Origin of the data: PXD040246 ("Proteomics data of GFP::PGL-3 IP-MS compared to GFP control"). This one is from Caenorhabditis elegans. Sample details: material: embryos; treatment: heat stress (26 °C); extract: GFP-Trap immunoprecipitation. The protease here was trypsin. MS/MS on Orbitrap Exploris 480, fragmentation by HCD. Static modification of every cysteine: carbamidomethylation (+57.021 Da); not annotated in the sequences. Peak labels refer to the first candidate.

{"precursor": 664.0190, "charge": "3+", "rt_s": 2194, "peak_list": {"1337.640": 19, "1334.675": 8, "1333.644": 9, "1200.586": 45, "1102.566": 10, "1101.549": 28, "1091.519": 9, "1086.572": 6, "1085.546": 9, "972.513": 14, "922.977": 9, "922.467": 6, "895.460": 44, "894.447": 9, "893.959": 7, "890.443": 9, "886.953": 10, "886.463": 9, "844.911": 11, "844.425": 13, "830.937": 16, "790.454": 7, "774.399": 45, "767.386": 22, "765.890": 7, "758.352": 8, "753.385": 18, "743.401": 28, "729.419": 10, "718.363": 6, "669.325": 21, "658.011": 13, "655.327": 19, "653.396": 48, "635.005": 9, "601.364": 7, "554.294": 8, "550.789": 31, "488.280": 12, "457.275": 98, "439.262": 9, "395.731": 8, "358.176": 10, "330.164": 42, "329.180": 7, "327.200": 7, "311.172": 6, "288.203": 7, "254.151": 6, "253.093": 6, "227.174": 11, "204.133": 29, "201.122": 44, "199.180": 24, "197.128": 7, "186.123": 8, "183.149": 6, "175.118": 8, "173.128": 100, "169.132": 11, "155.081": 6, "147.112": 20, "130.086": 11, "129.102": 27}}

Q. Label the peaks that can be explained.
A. y1-H2O at 129.10, y1-NH3 at 130.09, y1 at 147.11, int. PG at 155.08, int. PV-CO at 169.13, a2 at 173.13, y2-H2O at 186.12, int. PV at 197.13, b2 at 201.12, y2 at 204.13, int. DH at 253.09, int. VPG at 254.15, int. PGVG at 311.17, y7(2+) at 327.20, b3 at 330.16, y8(2+) at 395.73, y5 at 457.28, y15(3+) at 554.29, y17(3+) at 635.01, y7 at 653.40, precursor-H2O(3+) at 658.01, b11(2+) at 669.33, y14-NH3(2+) at 765.89, b13(2+) at 767.39, y14(2+) at 774.40, y8 at 790.45, y15(2+) at 830.94, b15(2+) at 844.43, y16-H2O(2+) at 886.46, y16-NH3(2+) at 886.95, b16(2+) at 893.96, y16(2+) at 895.46, b17(2+) at 922.47, b17(2+)+i at 922.98, b10 at 1200.59, b11 at 1337.64

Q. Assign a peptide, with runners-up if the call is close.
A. SLEIPRPYEDHPVPGVGK 99%